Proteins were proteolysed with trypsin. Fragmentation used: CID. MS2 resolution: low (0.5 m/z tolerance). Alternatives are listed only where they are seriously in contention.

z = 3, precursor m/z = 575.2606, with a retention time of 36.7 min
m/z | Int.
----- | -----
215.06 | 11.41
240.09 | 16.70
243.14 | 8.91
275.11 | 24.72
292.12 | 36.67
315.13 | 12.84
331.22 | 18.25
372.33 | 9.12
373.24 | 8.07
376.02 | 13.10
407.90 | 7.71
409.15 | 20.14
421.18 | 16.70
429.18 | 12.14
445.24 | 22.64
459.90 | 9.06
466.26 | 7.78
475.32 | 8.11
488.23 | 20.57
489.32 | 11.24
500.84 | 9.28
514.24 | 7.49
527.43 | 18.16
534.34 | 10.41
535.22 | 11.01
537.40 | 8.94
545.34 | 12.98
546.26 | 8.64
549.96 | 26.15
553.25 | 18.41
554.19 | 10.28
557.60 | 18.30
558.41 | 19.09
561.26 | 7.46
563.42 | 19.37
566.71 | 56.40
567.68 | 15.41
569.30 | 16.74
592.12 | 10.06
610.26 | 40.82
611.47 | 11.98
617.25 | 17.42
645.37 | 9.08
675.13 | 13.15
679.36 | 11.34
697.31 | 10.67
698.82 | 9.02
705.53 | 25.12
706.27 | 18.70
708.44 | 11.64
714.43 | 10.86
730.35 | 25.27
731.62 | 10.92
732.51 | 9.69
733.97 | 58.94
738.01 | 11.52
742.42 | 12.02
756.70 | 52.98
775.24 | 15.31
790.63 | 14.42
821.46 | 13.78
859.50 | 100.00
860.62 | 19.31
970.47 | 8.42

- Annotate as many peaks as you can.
  240.09 (b3-H2O), 315.13 (b4), 409.15 (y3), 429.18 (b6), 535.22 (y5-H2O), 553.25 (y5), 566.71 (y12 2+), 610.26 (y6), 679.36 (b8 or y7-H2O), 697.31 (y7), 705.53 (y15 2+), 733.97 (y16 2+), 775.24 (b18 2+), 790.63 (y17 2+)

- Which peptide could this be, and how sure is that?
  GSLGGGYSSGGFSGGSFSR
Conf.: near certain, 99%

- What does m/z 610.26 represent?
  The signal at m/z 610.26 is annotated y6: the last 6 residues (GGSFSR), charge 1+.

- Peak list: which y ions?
  y3, y5, y6, y7, y12, y15, y16 and y17.

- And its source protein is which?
  Keratin, type I cytoskeletal 10 (Krt10, P02535), residues 33 to 51.